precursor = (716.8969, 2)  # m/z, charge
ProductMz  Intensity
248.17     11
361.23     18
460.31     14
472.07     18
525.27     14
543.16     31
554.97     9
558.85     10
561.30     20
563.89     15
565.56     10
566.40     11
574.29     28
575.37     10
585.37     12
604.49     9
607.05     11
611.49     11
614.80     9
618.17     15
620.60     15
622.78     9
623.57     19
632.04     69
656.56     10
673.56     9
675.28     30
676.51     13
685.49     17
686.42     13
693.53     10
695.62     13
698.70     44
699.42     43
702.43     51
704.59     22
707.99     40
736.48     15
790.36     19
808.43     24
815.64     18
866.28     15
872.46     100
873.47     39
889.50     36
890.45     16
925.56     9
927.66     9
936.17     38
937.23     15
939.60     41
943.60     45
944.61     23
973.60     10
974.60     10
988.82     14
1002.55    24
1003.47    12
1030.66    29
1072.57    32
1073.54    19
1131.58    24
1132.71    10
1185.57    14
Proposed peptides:
* AVMTSAGIQNVLTK (prob. 99%)
Molecular formula: C61H109N17O20S | Theoretical neutral mass: 1431.7755 Da | Matched intensity: 48% | Bond coverage: 11 of 13 | Residues the ladder does not order: A1-V2, T13-K14
Ions assigned: 248.17 y2; 361.23 y3; 460.31 y4; 574.29 y5; 702.43 y6; 815.64 y7; 872.46 y8; 943.60 y9; 1030.66 y10; 1131.58 y11; 566.40 y11(2+); 632.04 y12(2+); 561.30 b6; 618.17 b7; 973.60 b10; 1072.57 b11; 1185.57 b12; 925.56 y9-H2O; 707.99 prec-H2O(2+); 575.37 y5 isotope; 873.47 y8 isotope; 944.61 y9 isotope; 1073.54 b11 isotope; 1132.71 y11 isotope

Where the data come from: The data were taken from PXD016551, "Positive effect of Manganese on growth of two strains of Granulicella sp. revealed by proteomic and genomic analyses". The sample originates from Granulicella sp. Experimental condition: strain: WH15; genome: CP042596; material: cells (cytosolic protein extract); time: day 4 of growth; medium: PSYL5 medium. Protease used: trypsin. MS instrument: LTQ Orbitrap Velos | fragmentation: CID. Fragments were measured at unit resolution, so match them within 0.5 m/z.